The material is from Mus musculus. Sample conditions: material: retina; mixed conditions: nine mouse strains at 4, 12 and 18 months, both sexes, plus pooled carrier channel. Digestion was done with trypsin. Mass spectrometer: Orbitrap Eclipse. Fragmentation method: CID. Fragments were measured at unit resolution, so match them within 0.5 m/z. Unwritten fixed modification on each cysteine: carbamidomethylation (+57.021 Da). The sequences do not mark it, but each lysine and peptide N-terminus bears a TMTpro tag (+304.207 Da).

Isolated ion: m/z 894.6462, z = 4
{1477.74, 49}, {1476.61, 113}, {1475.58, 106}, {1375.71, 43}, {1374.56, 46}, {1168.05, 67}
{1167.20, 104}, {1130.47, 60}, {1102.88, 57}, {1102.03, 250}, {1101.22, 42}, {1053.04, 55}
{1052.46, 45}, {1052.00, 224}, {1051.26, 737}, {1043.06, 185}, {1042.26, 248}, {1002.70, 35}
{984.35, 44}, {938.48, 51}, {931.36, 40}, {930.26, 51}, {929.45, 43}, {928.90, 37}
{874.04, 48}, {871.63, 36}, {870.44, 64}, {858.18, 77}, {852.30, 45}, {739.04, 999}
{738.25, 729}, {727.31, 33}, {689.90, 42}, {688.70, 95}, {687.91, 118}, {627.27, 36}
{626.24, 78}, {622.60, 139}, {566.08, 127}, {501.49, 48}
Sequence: CEYLMELMTPAACPEPPPEAPSDGDHDEL
How sure: 90%
Modified residues: only the fixed ones | Monoisotopic mass: 3574.5573 Da | Precursor error: -0.4 ppm | Matched intensity: 49% | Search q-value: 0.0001 | Source protein: Glucosidase 2 subunit beta (Prkcsh, O08795) | Taxon: Mus musculus | Observed mass: 3574.556 Da
Peaks accounted for:
  1051.26 b15++ or y20++
  738.25 y14++
  1042.26 b15-H2O++ or y20-H2O++
  622.60 b7++
  566.08 a2+ or b6++
  687.91 b8++
  1475.58 y14+ or b9+
  1167.20 y22++
  870.44 b4+
  1130.47 b6+
  1374.56 b8+
  852.30 b4-H2O+
  984.35 y9+
  1375.71 b8+ M+1
  871.63 b4+ M+1
  1002.70 y19++